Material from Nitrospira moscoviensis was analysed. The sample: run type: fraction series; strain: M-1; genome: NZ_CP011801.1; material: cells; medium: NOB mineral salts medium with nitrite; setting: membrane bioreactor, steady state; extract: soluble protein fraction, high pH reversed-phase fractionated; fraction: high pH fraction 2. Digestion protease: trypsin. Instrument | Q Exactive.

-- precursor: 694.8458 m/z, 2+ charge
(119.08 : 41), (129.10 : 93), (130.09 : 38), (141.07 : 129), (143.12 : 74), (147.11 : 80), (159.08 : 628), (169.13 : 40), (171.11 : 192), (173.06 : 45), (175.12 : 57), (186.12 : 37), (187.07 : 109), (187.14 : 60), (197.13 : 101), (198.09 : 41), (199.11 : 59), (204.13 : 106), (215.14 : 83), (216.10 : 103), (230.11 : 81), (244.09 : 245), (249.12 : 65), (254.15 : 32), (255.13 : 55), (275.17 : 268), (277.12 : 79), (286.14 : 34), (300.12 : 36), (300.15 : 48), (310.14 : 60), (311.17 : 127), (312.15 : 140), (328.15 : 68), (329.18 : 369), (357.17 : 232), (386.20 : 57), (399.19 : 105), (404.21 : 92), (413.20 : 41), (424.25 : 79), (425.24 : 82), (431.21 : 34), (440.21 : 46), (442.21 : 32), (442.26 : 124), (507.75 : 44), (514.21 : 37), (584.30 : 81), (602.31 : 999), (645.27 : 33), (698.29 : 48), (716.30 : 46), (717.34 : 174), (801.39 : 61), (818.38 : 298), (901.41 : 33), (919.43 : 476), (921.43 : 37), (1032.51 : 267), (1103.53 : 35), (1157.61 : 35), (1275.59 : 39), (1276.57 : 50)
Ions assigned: 602.31 [y6] | 159.08 [internal N(deam)A-CO] | 919.43 [y9] | 329.18 [a4] | 818.38 [y8] | 275.17 [y3] | 1032.51 [y10] | 244.09 [internal GN(deam)A] | 357.17 [b4] | 171.11 [b2] | 717.34 [y7] | 187.07 [internal N(deam)A] | 204.13 [y2] | 399.19 [internal PTEA] | 197.13 [internal LT-H2O] | 129.10 [y1-H2O] | 404.21 [y4] | 215.14 [internal LT] | 584.30 [y6-H2O] | 147.11 [y1] | 143.12 [a2] | 328.15 [internal PTE] | 187.14 [internal LT-CO] | 310.14 [internal PTE-H2O] | 199.11 [internal PT] | 386.20 [y4-H2O] | 300.15 [internal N(deam)AL] | 173.06 [internal GN(deam)] | 507.75 [y10-H2O++] | 130.09 [y1-NH3] | 186.12 [y2-H2O] | 286.14 [b3] | 431.21 [internal LTTD] | 901.41 [y9-H2O]
Suggested sequence: LGN(deam)ALTTDPTEAGK
Assignment confidence: secure, 99%
Modified residues: deamidation on N3
Molecular formula: C58H97N15O24
Precursor mass error: -4.3 ppm
Intensity explained: 75%
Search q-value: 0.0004
Protein match: Dienelactone hydrolase-like enzyme (NITMOv2_1414, A0A0K2GA41)
Location: 72-85
Taxon: Nitrospira moscoviensis
Precursor neutral mass: 1387.677 Da
Order taken from the database: L1-G2, P9-T10